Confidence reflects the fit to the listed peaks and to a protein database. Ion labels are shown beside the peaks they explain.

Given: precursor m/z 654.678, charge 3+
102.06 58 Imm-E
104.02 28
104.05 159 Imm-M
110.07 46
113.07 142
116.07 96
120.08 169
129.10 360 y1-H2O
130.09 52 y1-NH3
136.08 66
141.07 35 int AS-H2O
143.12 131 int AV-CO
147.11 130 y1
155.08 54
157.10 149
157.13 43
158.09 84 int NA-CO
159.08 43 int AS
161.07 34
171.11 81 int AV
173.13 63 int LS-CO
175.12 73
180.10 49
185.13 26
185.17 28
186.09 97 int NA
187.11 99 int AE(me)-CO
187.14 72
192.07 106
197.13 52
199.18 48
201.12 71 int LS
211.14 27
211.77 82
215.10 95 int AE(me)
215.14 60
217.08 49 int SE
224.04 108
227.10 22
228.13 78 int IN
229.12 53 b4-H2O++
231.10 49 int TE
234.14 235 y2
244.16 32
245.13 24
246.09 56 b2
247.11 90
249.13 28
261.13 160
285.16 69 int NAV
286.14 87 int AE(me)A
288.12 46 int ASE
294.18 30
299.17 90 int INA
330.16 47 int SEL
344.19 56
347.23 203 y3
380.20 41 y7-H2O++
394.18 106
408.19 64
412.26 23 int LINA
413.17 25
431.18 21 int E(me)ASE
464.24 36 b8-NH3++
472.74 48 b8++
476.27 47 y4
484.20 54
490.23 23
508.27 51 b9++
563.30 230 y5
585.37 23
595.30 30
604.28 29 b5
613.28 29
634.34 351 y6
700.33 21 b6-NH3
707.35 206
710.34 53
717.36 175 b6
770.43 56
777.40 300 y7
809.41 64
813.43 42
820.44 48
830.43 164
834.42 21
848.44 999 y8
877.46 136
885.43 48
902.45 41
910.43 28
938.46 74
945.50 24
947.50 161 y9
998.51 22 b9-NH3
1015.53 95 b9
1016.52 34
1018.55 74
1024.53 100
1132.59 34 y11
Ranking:
1) MNKTELINAVAE(me)ASELSK (probable, 90%)
Modified residues: methylation on E12
Elemental formula: C83H144N22O30S
Theoretical neutral mass: 1961.0139 Da
Bond coverage: 14 of 17
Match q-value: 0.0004
Organism: Bacillus subtilis
Precursor neutral mass: 1961.012 Da

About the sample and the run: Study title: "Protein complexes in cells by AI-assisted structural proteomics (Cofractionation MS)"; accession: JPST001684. Species: Bacillus subtilis subsp. subtilis str. 168. Sample details: strain: 168. Protein digestion was performed with trypsin. Instrument used: Q Exactive.